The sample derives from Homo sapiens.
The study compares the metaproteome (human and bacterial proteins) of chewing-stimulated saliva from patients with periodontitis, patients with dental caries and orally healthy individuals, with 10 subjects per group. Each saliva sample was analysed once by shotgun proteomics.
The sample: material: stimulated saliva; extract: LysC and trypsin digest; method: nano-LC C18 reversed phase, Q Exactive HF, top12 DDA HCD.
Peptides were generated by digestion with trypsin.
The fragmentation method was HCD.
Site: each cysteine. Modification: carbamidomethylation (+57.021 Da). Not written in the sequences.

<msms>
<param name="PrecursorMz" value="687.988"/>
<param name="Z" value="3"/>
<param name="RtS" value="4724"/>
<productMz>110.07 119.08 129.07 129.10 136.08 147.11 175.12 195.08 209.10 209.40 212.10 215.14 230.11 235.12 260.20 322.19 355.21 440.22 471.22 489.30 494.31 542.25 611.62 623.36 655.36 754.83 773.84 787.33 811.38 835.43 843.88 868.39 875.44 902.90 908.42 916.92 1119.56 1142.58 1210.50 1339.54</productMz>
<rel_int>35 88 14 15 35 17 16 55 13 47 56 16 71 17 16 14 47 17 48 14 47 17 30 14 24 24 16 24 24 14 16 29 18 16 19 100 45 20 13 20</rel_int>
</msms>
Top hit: TQPNLDNCPFHDQ(+0.98)PHLK
Confidence in the match: very high, 99%
Mods: deamidation on Q13
Chemical formula: C89H132N26O29S
Intensity explained: 50%
Backbone bonds with an ion: 10 of 16
Protein match: Cystatin-C (CST3, P01034)
Protein positions: 102-118
Species: Homo sapiens
Measured neutral mass: 2060.942 Da
Order not fixed by the main ion series: T1-Q2, D6-C8, P9-F10, H11-D12, P14-H15
Explained peaks:
immonium H 110.07
y1-H2O 129.10
y1 147.11
b2-H2O 212.10
b2 230.11
PH internal 235.12
y2 260.20
PNLD internal 440.22
y4 494.31
y15³⁺ 611.62
y5 623.36
y12²⁺ 754.83
y13²⁺ 811.38
y14²⁺ 868.39
y7 875.44
y15-NH3²⁺ 908.42
y15²⁺ 916.92
y9 1119.56